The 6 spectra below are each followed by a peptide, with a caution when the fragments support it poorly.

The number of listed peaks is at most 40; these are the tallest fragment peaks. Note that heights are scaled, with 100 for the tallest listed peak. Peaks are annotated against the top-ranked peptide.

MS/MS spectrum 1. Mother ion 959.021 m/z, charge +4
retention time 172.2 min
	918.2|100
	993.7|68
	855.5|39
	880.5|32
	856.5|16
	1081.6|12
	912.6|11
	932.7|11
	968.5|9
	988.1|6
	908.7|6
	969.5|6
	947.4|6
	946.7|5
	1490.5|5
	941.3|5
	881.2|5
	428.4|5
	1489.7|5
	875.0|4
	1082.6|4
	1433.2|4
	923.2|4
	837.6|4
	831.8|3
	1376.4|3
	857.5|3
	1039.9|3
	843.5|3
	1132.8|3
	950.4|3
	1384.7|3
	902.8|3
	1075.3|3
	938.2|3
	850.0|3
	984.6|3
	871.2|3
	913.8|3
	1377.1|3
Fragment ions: y7 at 855.5 | y8 +I at 968.5 | y9 +I at 1081.6 | b14^2 at 1039.9 | b15^2 +A at 1075.3 | b19^3 at 880.5 | b20^2 +I at 1376.4 | b20^3 at 918.2 | b22^3 +II at 993.7 | b6-17 or b20-17^3 at 912.6 | y7 M+1 at 856.5 | y8 M+1 at 969.5 | y9 M+1 at 1082.6
Likeliest peptide: [+229.1629]-IIC[+57.0215]ILSHPIK[+229.1629]NTNDANSC[+57.0215]QIIIPQNQVNR selected as M+1, probability 70%; else [+229.1629]-IIC[+57.0215]ILSHPIK[+229.1629]N[+0.9840]TNDANSC[+57.0215]QIIIPQNQVNR, probability 10%; else something else, probability 20%

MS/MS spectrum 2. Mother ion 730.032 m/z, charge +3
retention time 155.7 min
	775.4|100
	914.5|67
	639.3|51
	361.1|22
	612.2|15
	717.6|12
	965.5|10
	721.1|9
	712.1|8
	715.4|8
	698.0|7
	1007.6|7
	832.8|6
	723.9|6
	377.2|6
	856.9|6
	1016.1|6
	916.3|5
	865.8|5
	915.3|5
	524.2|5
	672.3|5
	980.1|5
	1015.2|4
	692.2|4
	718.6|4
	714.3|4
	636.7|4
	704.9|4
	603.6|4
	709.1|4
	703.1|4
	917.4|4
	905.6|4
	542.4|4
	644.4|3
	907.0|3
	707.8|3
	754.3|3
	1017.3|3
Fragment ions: y3 +GER at 361.1 | y5 +YN[+0.9840] at 639.3 | y6 +D at 754.3 | y10^2 at 612.2 | y15^2 at 832.8 | b1 +[+229.1629]-F at 377.2 | b2 +F at 524.2 | b7 at 965.5 | b11^2 at 717.6 | b12^2 +D at 775.4 | b13^2 +Y at 856.9 | b14^2 +N[+0.9840] at 914.5 | b16^2 +GE at 1007.6
Likeliest peptide: [+229.1629]-FFPASADRTVIDYN[+0.9840]GER, probability 99%

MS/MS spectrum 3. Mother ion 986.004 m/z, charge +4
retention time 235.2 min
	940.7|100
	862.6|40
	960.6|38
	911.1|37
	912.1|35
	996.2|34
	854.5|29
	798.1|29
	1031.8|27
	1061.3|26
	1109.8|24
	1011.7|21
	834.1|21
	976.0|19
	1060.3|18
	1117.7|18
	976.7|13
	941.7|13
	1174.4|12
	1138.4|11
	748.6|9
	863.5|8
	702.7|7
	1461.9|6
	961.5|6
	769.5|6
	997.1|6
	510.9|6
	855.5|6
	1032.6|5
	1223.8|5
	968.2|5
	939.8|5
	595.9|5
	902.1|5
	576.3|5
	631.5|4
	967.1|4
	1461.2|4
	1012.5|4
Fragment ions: y7^2 at 510.9 | y9^2 +GI at 595.9 | y10^2 +A at 631.5 | y12^2 +FE at 769.5 | y14^2 +GE at 862.6 | y16^2 +GV at 940.7 | y17^2 +A at 976.0 | y18^2 +A at 1011.7 | y19^2 +V at 1061.3 | y20^2 +I at 1117.7 | y21^2 +L at 1174.4 | y22^2 +V at 1223.8 | b12^2 at 748.6 | b13^2 +V at 798.1 | b14^2 +L at 854.5 | b15^2 +I at 911.1 | b16^2 +V at 960.6 | b17^2 +A at 996.2 | b18^2 +A at 1031.8 | b19^2 +G at 1060.3 | b20^2 +V at 1109.8 | b21^2 +G at 1138.4 | b27^2 at 1461.2 | y17-18^2 at 967.1 | y13^2 or y23-18^3 at 834.1
Likeliest peptide: [+229.1629]-NM[+15.9949]ITGTSQADC[+57.0215]AVLIVAAGVGEFEAGISK[+229.1629]N[+0.9840]GQTR, probability 90%

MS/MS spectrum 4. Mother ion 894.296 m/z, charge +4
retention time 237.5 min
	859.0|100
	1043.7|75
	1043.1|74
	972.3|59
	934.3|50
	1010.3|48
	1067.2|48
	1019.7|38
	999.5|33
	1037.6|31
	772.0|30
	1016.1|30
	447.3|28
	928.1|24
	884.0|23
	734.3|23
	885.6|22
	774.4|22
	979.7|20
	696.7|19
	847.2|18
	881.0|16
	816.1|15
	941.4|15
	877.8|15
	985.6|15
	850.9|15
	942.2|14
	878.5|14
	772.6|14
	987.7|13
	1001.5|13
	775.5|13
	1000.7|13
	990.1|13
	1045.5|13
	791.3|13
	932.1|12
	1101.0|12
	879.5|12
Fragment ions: no ion series assigned
Likeliest peptide: not identified

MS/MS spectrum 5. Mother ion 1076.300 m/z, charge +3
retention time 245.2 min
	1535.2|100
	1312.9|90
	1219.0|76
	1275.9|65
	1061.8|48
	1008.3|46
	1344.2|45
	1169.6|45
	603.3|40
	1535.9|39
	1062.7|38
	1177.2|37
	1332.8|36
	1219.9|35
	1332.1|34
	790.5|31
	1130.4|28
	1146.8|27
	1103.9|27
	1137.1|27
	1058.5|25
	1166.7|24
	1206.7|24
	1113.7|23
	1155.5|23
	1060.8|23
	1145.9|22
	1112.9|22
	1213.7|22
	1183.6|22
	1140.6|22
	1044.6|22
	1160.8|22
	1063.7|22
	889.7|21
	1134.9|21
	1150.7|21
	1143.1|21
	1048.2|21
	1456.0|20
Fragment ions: y5 at 790.5 | y6 +V at 889.7 | y8 +TL at 1103.9 | y17^2 at 1140.6 | y18^2 +F at 1213.7 | y20^2 +PT at 1312.9 | y24^2 at 1456.0 | b5 at 603.3 | b18^2 at 1112.9 | b19^2 +L at 1169.6 | b20^2 +V at 1219.0 | b21^2 +L at 1275.9 | b22^2 +L at 1332.1 | b19-18^2 at 1160.8
Likeliest peptide: [+229.1629]-STGGAPTFN[+0.9840]VTVTMTAK[+229.1629]TLVLLMGK[+229.1629], probability 55%; else something else, probability 45%

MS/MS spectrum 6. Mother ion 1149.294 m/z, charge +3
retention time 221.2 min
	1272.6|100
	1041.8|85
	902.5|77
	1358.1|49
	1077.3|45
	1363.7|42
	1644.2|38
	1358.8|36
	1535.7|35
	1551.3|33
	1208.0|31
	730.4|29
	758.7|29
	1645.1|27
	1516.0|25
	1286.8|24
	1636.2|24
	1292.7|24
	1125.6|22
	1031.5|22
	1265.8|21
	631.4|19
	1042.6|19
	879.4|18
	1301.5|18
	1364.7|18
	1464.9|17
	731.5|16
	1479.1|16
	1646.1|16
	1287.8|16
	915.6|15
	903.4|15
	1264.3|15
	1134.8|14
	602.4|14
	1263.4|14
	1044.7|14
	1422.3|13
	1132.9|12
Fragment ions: y3 +LLK[+229.1629] at 602.4 | y4 +E at 731.5 | y6 +AL at 915.6 | y7 +E at 1044.7 | y9 +NK[+229.1629] at 1516.0 | y9^2 at 758.7 | y10 +E at 1645.1 | y14^2 at 1041.8 | y18^2 at 1208.0 | y19^2 +E at 1272.6 | y21^2 +GD at 1358.8 | y25^2 at 1551.3 | b4 at 631.4 | b5 +V at 730.4 | b7 +GD at 902.5 | b8 +E at 1031.5 | b12 at 1363.7 | b24^2 at 1479.1 | b25^2 +L at 1535.7 | b11 or b21-18^2 at 1292.7 | b7 M+1 at 903.4 | b12 M+1 at 1364.7 | y10 M+1 at 1646.1
Likeliest peptide: [+229.1629]-DATNVGDEGGFAPN[+0.9840]ILENK[+229.1629]EALELLK[+229.1629], probability 50%; else [+229.1629]-DATNVGDEGGFAPNILENK[+229.1629]EALELLK[+229.1629] selected as M+1, probability 30%; else something else, probability 20%
The 1 Da shift has two readings: isotope or deamidation.

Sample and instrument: The sample was obtained from Rattus norvegicus. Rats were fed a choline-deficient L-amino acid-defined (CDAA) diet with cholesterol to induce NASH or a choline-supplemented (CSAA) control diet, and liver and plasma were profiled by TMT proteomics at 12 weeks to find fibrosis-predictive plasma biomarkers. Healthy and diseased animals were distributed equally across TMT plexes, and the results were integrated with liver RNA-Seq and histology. Sample details: strain: Han Wistar (RjHan:WI); time: 12 weeks on diet; diet: CDAA and CSAA animals mixed in one TMT plex. The peptides result from digestion with trypsin. How were the spectra acquired? On Orbitrap Fusion Lumos, using CID. Expect fragment mass errors of up to 0.5 m/z.